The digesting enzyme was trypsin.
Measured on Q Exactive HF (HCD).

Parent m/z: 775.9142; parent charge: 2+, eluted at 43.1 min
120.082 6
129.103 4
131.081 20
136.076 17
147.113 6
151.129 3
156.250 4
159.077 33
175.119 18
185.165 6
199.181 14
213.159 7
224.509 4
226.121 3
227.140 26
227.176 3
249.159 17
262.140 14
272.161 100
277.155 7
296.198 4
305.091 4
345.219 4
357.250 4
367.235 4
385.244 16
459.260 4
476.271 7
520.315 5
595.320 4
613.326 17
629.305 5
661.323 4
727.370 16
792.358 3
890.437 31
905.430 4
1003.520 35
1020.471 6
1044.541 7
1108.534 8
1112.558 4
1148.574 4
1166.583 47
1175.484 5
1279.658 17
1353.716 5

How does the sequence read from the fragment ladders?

Precursor m/z = 775.9142, charge = 2+, neutral mass = 1549.814 Da.

y series | from C-terminus | start H2O + H+ (19.018):
y1 147.113: +128.095 = K
y2 262.140: +115.027 = D
y4 476.271: +214.131 = a mass that would fit L/I + T
y5 613.326: +137.055 = H
y6 727.370: +114.044 = N
y7 890.437: +163.067 = Y
y8 1003.520: +113.083 = L/I
y9 1166.583: +163.063 = Y
y10 1279.658: +113.075 = L/I
The last y ion falls 271.16 short of MH+, which corresponds to residues left unassigned

b ladder, starting at 1.007 for a proton, read from the N-terminus:
b2 159.077: +158.070 = a mass that would fit A + S, or G + T
b3 272.161: +113.084 = L/I
b4 385.244: +113.083 = L/I

So far the sequence reads [158.070]LLYLYNH[214.131]DK, with masses in place of the unread parts. L = Leu or Ile.

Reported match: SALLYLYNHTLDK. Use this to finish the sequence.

Gap 158.070 -> SA (158.069)
Gap 214.131 -> TL (214.132)
Calculated mass 1549.814 Da; observed 1549.814 Da.

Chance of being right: 99%
Annotated peaks: 272.161 = b3 | 1166.583 = y9 | 1003.520 = y8 | 159.077 = b2 | 890.437 = y7 | 131.081 = a2 | 136.076 = imm(Y) | 1279.658 = y10 | 613.326 = y5 | 249.159 = LY-CO internal | 385.244 = b4 | 727.370 = y6 | 262.140 = y2 | 199.181 = LL-CO internal | 476.271 = y4 | 277.155 = LY internal | 147.113 = y1 | 595.320 = y5-H2O | 129.103 = y1-H2O | 1148.574 = y9-H2O | 367.235 = b4-H2O | 357.250 = a4 | 227.176 = LL internal